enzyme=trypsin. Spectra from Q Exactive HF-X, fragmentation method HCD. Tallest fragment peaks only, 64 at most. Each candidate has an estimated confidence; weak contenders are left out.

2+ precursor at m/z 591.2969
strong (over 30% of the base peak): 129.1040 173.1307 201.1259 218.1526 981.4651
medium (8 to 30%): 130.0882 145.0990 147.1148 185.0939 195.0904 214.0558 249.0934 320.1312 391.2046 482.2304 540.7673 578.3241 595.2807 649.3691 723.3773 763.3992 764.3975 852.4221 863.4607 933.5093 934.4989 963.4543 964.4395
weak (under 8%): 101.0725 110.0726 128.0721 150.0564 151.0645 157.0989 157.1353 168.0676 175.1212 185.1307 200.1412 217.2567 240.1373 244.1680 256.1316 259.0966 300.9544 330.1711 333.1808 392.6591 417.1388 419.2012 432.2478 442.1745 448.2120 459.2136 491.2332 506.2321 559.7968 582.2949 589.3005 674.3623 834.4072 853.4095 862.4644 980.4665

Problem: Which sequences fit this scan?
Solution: TVEEKFDN[Deamidated]AK
Conf.: 99%
Could also be: none

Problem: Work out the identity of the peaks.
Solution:
- y1 +K, 147.11
- y2 +A, 218.15
- y3 +N[Deamidated], 333.18
- y4 +D, 448.21
- y5 +F, 595.28
- y6 +K, 723.38
- y7 +E, 852.42
- y8 +E, 981.47
- y8(2+), 491.23
- y9(2+) +V, 540.77
- b2 +TV, 201.13
- b3 +E, 330.17
- b4 +E, 459.21
- b8, 964.44
- y1-H2O, 129.10
- y1-NH3, 130.09
- y2-H2O, 200.14
- y7-H2O, 834.41
- y8-H2O, 963.45
- y8-H2O(2+), 482.23
- a2, 173.13
- prec-H2O(2+), 582.29
- int. EE, 259.10
- int. KFD, 391.20
- int. KFDN[Deamidated], 506.23

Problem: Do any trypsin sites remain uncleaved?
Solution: 1 left uncut: after K5.